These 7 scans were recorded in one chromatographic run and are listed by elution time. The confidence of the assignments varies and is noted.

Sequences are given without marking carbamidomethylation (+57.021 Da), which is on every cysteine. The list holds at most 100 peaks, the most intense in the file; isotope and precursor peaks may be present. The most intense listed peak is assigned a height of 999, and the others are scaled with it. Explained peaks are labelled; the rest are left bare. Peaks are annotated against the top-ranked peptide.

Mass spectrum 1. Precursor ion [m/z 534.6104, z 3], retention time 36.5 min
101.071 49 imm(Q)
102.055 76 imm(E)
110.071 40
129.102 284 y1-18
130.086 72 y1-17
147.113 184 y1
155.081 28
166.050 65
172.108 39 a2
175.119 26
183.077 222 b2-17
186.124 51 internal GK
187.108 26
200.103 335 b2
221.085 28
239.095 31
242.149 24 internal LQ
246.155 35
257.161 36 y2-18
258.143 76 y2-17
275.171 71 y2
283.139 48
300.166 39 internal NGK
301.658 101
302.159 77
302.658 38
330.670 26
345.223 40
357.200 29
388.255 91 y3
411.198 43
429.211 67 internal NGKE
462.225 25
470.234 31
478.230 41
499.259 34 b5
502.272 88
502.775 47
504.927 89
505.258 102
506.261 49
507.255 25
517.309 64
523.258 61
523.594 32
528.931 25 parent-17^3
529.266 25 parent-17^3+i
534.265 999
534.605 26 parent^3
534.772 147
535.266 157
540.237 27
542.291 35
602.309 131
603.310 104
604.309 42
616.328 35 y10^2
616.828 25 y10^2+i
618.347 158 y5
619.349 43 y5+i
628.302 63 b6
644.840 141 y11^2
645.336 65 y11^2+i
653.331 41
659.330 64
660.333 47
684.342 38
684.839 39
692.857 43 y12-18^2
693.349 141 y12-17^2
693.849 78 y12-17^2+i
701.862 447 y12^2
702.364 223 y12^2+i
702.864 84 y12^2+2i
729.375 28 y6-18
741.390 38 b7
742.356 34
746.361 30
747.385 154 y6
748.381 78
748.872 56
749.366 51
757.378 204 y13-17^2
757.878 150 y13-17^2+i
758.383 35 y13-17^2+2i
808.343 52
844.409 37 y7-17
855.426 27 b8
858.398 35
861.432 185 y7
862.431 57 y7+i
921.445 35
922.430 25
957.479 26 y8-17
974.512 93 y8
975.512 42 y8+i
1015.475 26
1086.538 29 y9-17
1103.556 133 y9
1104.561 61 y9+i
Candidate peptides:
  AQNGKEINETELQK (prob. 99%)
Chemical formula: C66H112N20O26
Monoisotopic mass: 1600.8057 Da
Species: Bacteroides intestinalis
Probable co-eluting peptide: VSVHTQSNSGPCVAR, charge 3, m/z 533.59; its peaks: y1 175.12, b2 187.11, y2 246.16, y3 345.22, y4 505.26, y5 602.31, y6 659.33, y7 746.36

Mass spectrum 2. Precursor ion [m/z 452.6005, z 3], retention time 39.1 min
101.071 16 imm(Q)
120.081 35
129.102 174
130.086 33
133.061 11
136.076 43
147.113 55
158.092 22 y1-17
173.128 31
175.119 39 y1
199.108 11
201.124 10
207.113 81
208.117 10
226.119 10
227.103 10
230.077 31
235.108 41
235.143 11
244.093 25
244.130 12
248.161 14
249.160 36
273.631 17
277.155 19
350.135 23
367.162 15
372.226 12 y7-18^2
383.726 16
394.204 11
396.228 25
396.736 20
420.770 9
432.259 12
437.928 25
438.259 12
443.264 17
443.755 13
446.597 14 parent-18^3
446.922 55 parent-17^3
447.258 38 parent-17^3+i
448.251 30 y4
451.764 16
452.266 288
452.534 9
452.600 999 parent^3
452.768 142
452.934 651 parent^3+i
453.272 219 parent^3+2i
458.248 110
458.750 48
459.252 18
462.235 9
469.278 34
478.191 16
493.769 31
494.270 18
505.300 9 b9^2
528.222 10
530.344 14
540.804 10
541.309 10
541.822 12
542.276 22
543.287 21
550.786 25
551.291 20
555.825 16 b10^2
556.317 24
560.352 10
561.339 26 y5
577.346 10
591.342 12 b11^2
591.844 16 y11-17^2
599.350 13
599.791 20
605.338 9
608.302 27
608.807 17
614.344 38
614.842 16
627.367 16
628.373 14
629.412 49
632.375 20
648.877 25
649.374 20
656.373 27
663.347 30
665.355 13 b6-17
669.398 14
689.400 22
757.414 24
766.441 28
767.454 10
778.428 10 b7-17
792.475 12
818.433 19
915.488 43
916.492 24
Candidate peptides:
  RRPGQSLITTAR (prob. 80%)
  RRPGQSILTTAR (prob. 10%)

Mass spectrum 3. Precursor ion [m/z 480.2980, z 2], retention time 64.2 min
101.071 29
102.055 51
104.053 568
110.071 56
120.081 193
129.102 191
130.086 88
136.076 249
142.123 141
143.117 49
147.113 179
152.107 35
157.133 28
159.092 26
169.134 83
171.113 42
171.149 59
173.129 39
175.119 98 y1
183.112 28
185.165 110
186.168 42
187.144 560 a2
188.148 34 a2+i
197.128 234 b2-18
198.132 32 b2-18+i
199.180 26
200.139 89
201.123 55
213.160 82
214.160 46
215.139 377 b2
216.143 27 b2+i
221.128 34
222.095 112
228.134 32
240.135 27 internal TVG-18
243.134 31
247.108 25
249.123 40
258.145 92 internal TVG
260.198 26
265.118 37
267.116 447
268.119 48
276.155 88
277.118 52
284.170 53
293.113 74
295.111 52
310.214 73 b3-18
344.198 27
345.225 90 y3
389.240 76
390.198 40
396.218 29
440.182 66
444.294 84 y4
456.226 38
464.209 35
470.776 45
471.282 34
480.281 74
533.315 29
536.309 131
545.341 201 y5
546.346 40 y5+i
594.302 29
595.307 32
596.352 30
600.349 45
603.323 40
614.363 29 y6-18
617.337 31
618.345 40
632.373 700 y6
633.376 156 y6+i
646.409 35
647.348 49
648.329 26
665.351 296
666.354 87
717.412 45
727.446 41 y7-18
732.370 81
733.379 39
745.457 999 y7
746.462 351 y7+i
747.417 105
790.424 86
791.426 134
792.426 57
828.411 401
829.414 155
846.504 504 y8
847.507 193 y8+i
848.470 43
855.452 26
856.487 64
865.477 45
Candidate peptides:
  ITLSTVGLR (prob. 95%)
Chemical formula: C42H78N12O13
Monoisotopic mass: 958.5811 Da
Probable co-eluting peptide: MYEFLEK, charge 2, m/z 480.23; its peaks: y1 147.11, y2 276.16, b2 295.11, y3 389.24, y4 536.31, y5 665.35, y6 828.41

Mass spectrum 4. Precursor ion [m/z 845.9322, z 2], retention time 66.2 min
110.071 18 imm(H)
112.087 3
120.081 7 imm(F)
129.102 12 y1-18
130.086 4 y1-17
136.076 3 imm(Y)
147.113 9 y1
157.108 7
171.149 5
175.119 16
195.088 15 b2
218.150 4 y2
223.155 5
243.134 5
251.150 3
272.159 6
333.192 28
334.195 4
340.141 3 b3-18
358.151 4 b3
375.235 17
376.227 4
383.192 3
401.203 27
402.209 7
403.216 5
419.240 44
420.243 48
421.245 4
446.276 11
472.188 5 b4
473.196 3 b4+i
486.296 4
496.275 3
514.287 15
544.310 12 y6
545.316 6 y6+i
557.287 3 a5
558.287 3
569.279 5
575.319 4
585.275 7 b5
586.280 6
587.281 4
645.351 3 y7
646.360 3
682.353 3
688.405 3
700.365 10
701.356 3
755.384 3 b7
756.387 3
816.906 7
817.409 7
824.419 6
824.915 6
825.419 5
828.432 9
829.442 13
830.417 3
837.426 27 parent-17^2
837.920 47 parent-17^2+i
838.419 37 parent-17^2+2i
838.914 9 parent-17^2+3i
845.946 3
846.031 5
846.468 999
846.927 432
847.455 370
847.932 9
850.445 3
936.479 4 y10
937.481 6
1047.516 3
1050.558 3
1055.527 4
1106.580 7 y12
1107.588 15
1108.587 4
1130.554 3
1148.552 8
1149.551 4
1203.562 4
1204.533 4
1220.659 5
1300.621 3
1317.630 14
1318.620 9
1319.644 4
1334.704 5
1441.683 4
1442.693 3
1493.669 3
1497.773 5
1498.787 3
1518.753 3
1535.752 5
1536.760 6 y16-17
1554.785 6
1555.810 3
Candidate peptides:
  HGYNIGLSGFTPAGTAK (prob. 99%)
Chemical formula: C76H115N21O23
Monoisotopic mass: 1689.8475 Da

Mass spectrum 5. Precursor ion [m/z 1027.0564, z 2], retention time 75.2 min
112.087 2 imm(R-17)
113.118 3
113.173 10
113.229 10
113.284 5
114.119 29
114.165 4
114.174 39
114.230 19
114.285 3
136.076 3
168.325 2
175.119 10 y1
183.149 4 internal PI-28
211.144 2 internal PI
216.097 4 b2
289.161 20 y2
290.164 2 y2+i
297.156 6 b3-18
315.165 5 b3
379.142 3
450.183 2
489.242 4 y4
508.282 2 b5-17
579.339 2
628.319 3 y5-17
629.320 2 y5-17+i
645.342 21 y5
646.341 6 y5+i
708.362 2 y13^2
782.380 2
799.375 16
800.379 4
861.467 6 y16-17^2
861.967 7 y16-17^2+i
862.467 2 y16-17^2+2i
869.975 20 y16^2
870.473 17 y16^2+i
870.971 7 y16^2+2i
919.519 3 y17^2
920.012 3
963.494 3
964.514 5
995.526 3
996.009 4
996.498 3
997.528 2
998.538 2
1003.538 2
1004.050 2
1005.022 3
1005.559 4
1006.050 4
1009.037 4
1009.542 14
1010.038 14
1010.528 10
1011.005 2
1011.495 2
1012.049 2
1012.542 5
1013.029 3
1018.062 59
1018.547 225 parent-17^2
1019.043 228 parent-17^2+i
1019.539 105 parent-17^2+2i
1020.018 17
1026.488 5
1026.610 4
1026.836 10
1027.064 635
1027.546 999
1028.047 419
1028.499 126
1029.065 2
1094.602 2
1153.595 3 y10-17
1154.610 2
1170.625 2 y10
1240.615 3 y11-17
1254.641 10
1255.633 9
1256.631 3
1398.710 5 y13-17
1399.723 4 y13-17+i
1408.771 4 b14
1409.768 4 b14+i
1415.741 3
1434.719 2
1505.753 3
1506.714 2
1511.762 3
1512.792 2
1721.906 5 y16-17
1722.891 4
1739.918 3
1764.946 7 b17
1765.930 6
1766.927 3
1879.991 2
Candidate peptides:
  QSVPILGTSPISIDRAENR (prob. 45%)
  QSVPILGTSPLSIDRAENR (prob. 45%)

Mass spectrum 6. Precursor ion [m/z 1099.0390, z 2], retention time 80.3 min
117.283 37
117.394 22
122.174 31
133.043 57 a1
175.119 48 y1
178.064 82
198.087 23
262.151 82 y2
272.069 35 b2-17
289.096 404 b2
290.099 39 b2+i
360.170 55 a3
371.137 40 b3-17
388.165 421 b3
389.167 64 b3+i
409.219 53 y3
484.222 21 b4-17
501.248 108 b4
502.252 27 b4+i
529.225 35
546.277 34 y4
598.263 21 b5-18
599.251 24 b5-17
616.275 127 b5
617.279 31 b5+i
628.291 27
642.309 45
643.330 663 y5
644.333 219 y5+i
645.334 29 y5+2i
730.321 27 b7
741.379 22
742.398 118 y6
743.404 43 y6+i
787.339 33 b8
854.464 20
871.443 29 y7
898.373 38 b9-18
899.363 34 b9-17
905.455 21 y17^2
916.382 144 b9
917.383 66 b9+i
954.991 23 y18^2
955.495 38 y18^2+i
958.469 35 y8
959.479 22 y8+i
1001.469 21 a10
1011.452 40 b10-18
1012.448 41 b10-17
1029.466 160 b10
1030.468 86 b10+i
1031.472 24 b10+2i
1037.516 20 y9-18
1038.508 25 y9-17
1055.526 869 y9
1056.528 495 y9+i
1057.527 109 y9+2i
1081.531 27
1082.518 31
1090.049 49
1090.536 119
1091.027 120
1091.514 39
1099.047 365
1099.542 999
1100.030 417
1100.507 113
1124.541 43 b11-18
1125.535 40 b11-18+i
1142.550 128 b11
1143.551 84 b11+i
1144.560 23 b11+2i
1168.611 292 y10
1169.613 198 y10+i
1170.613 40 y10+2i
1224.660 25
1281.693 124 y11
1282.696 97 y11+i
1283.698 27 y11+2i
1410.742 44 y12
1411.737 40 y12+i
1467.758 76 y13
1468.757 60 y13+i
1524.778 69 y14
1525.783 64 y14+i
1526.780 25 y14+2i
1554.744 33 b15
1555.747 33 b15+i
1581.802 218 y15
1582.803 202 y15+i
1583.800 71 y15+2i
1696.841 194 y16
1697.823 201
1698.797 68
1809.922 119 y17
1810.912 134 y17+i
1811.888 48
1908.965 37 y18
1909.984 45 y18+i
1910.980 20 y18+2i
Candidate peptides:
  CQVLDGGGEILPSEVPHFSR (prob. 99%)
Chemical formula: C95H149N27O31S
Monoisotopic mass: 2196.0634 Da
Species: Bacteroides intestinalis

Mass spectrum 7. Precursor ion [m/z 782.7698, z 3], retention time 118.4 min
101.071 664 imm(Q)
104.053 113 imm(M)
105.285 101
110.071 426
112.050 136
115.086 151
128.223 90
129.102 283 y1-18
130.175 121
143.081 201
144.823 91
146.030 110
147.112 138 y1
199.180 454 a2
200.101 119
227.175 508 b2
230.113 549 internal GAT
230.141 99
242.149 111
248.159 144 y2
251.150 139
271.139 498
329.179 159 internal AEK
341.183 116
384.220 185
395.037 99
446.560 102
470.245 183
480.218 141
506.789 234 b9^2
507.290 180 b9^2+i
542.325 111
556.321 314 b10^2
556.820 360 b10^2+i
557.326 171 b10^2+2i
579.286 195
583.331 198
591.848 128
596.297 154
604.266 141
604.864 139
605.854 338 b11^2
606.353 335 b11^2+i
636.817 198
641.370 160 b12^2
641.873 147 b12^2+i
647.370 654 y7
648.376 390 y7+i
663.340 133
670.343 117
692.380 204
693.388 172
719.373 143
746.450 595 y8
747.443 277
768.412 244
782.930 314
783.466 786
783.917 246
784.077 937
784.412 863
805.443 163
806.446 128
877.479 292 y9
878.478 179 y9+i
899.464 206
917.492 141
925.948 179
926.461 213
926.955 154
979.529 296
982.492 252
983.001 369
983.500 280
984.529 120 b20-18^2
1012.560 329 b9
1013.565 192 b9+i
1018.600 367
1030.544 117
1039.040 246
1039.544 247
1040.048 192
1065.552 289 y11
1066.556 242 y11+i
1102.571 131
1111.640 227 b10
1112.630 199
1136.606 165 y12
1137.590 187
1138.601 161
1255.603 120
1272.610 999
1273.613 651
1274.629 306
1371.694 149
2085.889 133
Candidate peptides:
  LLSAEKLQEVVASTMVGGATLTK (prob. 90%)
Chemical formula: C102H180N26O34S
Monoisotopic mass: 2345.2876 Da
Species: Parabacteroides distasonis
Probable co-eluting peptide: AAQLLNDLHVPFEMNALSAHR, charge 3, m/z 783.06; its peaks: b2 143.08, b3 271.14, b4 384.22, y4 470.25, y5 583.33, y7 768.41, y11 1272.61

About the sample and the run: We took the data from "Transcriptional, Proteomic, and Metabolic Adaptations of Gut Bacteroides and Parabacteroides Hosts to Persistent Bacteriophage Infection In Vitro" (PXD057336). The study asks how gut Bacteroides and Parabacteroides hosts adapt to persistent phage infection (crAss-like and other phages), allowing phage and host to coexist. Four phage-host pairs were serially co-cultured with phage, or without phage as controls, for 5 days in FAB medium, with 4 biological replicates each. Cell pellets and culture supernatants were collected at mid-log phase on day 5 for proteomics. enzyme=trypsin. MS instrument: Orbitrap Exploris 480 | fragmentation: HCD.